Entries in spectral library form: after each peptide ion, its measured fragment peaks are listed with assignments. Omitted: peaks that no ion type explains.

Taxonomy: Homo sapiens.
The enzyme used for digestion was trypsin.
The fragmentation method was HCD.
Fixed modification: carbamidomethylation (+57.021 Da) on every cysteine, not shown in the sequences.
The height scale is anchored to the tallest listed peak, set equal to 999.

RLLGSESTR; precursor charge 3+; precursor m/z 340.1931
656.377 | 60 [b6]
636.298 | 87 [y6]
628.379 | 32 [a6]
618.287 | 82 [y6-H2O]
579.271 | 61 [y5]
561.262 | 28 [y5-H2O]
527.332 | 289 [b5]
509.320 | 261 [b5-H2O]
499.335 | 149 [a5]
492.243 | 289 [y4]
474.232 | 302 [y4-H2O]
440.299 | 603 [b4]
412.304 | 152 [a4]
383.278 | 274 [b3]
363.199 | 999 [y3]
355.282 | 173 [a3]
319.685 | 61 [b6-H2O++]
309.646 | 23 [y6-H2O++]
281.137 | 30 [y5-H2O++]
276.167 | 220 [y2]
270.193 | 628 [b2]
259.141 | 59 [y2-NH3]
258.157 | 24 [y2-H2O]
253.167 | 59 [b2-NH3]
242.198 | 151 [a2]
189.088 | 120 [int. ST]
175.119 | 286 [y1]
171.077 | 38 [int. ST-H2O]
158.093 | 69 [y1-NH3]
157.109 | 105 [y1-H2O]
145.061 | 23 [int. GS]
112.087 | 31 [R-NH3 immonium]
Certainty: 99%

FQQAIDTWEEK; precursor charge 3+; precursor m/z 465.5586
807.351 | 138 [y6]
789.343 | 109 [y6-H2O]
692.326 | 76 [y5]
591.278 | 106 [y4]
588.314 | 81 [b5]
475.231 | 999 [b4]
458.204 | 251 [b4-NH3]
457.221 | 88 [b4-H2O]
447.235 | 98 [a4]
428.215 | 66 [int. QAID]
404.193 | 755 [b3]
387.190 | 474 [y3-H2O]
330.169 | 58 [int. IDT]
328.163 | 68 [int. QQA]
313.187 | 60 [int. QAI]
276.157 | 211 [y2]
276.134 | 674 [b2]
259.110 | 143 [b2-NH3]
258.146 | 284 [y2-H2O]
257.125 | 95 [int. QQ]
229.118 | 107 [int. ID]
217.082 | 116 [int. DT]
200.103 | 164 [int. QA]
199.072 | 66 [int. DT-H2O]
189.087 | 113 [int. DT-CO]
172.108 | 56 [int. QA-CO]
159.092 | 82 [W immonium]
147.113 | 183 [y1]
130.087 | 123 [y1-NH3]
129.103 | 174 [y1-H2O]
120.081 | 865 [F immonium]
Certainty: 99%

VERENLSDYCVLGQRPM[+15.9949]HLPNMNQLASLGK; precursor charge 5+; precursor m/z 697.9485
1172.610 | 735 [y11]
1155.582 | 133 [y11-NH3]
1106.513 | 229 [b9]
1061.058 | 222 [y19++]
1004.514 | 236 [y18++]
943.449 | 999 [b8]
915.781 | 277 [y24+++]
886.769 | 300 [y23+++]
848.427 | 264 [y22+++]
830.474 | 202 [y8]
828.423 | 196 [b7]
794.074 | 590 [y21+++]
740.730 | 364 [y20+++]
716.430 | 145 [y7]
707.707 | 296 [y19+++]
670.347 | 238 [y18+++ isotope]
670.011 | 133 [y18+++]
633.777 | 133 [b10++]
628.306 | 680 [b5]
588.372 | 334 [y6]
586.809 | 493 [y11++]
475.287 | 422 [y5]
472.227 | 280 [b8++]
414.714 | 174 [b7++]
406.200 | 137 [b7-NH3++]
404.251 | 199 [y4]
371.198 | 154 [b6++]
204.134 | 203 [y2]
201.123 | 122 [a2]
136.076 | 904 [Y immonium]
133.043 | 199 [C(cam) immonium]
129.102 | 103 [y1-H2O]
110.072 | 137 [H immonium]
Certainty: 99%

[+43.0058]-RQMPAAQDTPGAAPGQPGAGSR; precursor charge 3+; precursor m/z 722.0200
1338.645 | 96 [b13]
1267.595 | 37 [b12]
1122.561 | 95 [y13]
1025.513 | 64 [y12]
1024.473 | 31 [b9-H2O]
968.486 | 14 [y11]
897.450 | 126 [y10]
880.421 | 39 [y10-NH3]
826.417 | 999 [y9]
809.385 | 19 [b7-NH3]
729.360 | 86 [y8]
712.335 | 11 [y8-NH3]
672.339 | 38 [y7]
584.270 | 57 [int. PAAQDT]
561.786 | 59 [y13++]
544.285 | 436 [y6]
483.221 | 65 [int. PAAQD]
447.235 | 26 [y5]
413.710 | 52 [b7++]
371.177 | 11 [int. MPAA]
368.191 | 52 [int. PAAQ]
319.173 | 33 [y3]
297.155 | 99 [int. PGAA]
283.140 | 155 [int. PGQ]
244.093 | 19 [int. QD]
240.135 | 34 [int. PAA]
226.119 | 75 [int. QP]
169.097 | 47 [int. PA]
155.081 | 55 [int. PG]
141.102 | 17 [int. PA-CO]
Certainty: 90%

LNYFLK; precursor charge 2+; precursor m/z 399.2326
684.374 | 999 [y5]
667.347 | 661 [y5-NH3]
570.331 | 683 [y4]
538.268 | 55 [b4]
521.239 | 20 [b4-NH3]
425.183 | 572 [int. NYF]
424.226 | 24 [int. YFL]
407.266 | 422 [y3]
391.199 | 69 [b3]
311.140 | 303 [int. YF]
283.145 | 178 [int. YF-CO]
278.114 | 323 [int. NY]
261.159 | 25 [int. FL]
260.198 | 553 [y2]
250.119 | 160 [int. NY-CO]
243.170 | 12 [y2-NH3]
242.186 | 91 [y2-H2O]
233.166 | 52 [int. FL-CO]
228.135 | 296 [b2]
211.109 | 229 [b2-NH3]
200.140 | 98 [a2]
147.113 | 414 [y1]
136.076 | 103 [Y immonium]
130.087 | 196 [y1-NH3]
129.103 | 207 [y1-H2O]
120.081 | 208 [F immonium]
Certainty: 99%